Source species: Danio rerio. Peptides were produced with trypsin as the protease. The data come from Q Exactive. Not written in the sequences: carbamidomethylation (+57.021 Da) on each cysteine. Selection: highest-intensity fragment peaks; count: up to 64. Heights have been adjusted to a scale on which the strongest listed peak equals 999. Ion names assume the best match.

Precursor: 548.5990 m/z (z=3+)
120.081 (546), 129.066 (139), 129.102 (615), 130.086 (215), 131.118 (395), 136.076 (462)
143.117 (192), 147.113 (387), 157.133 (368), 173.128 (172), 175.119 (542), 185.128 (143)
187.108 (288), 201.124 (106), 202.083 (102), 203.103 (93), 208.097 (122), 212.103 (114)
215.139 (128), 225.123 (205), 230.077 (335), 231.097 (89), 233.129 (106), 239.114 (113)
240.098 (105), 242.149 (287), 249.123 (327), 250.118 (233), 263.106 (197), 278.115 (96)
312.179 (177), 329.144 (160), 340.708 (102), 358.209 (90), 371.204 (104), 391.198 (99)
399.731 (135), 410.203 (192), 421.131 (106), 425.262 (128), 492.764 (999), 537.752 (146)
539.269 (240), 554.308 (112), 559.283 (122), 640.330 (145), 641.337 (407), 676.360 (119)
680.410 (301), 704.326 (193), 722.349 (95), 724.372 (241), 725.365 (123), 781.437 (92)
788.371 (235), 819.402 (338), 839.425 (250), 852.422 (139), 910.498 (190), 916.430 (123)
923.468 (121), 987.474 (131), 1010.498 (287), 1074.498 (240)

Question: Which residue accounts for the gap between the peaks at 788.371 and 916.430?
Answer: They sit 128.059 apart, and that matches glutamine (Q) (residue mass 128.059).

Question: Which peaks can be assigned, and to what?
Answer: y1+ (175.119), y2+ (312.179), y3+ (425.262), y4+ (554.308), y5+ (641.337), y6+ (788.371), y7+ (916.430), y8+ (987.474), y9+ (1074.498), y9++ (537.752), b2+ (242.149), y6-CH4SO+ (724.372), y8-CH4SO+ (923.468), y9-CH4SO+ (1010.498), b2-NH3+ (225.123)

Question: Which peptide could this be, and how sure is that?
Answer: LQNDVSAQM[Oxidation]SEIHR
Match confidence: 99%
Probable co-eluting peptide: FEPYSNPNK/2 at m/z 548.26, with y1+ (147.113), y3+ (358.209), y5+ (559.283), y6+ (722.349), y7+ (819.402)